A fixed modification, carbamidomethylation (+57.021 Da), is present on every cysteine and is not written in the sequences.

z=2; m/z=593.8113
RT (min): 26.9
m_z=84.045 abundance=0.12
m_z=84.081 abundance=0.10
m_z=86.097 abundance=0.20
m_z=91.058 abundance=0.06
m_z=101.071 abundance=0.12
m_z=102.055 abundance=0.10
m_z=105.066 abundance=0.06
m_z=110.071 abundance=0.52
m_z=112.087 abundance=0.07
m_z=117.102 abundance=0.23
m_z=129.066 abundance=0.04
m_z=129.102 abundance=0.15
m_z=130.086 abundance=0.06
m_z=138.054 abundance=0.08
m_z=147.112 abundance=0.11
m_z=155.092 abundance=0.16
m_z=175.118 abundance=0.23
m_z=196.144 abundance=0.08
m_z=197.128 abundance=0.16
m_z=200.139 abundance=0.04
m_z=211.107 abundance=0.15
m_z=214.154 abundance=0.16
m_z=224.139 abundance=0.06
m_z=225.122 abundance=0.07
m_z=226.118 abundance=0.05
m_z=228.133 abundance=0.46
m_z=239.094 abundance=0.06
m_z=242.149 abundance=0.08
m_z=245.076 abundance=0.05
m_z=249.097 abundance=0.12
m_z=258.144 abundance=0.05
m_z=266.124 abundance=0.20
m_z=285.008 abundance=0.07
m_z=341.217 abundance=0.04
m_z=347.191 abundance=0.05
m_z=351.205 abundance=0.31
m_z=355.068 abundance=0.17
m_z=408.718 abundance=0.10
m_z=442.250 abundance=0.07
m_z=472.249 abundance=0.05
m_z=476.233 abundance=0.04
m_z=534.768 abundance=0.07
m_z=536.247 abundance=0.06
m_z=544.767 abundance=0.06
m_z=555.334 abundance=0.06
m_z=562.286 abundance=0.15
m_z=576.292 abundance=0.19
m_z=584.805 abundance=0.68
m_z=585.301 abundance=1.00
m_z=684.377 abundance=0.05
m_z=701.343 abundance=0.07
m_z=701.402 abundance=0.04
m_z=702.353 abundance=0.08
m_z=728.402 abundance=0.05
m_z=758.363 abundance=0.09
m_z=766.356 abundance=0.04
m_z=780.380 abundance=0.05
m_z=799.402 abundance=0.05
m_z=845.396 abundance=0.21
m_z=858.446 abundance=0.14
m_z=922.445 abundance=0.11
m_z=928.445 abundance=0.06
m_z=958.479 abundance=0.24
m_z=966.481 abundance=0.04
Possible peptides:
1. VQLSGPQEAEK selected as M+1	very likely, 90%
2. QLEDEIQRR	long shot, 5%
The fragments do not clearly separate these candidates.
Modifications: none; Chemical formula: C50H84N14O19; Calculated monoisotopic mass: 1184.6037 Da; Share of listed intensity explained: 28%; Cleavages seen: 7 of 10; Residues whose order the peaks leave open: V1-Q2, P6-Q7, A9-E10
Assignments (best match): immonium E-18 (84.045), immonium K-17 (84.081), immonium L/I (86.097), immonium Q (101.071), immonium E (102.055), y1-18 (129.102), y1-17 (130.086), y1 (147.112), a2 (200.139), b2-17 (211.107), b2 (228.133), y2-18 (258.144), b3 (341.217), y3 (347.191), y4 (476.233), y10-18^2 (534.768), y6 (701.343), y7 (758.363), y8 (845.396), y9 (958.479)

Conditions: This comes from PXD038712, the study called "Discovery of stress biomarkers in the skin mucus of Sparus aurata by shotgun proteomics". Sample origin: Sparus aurata. The peptides come from proteins digested with trypsin. Instrument of acquisition: Q Exactive.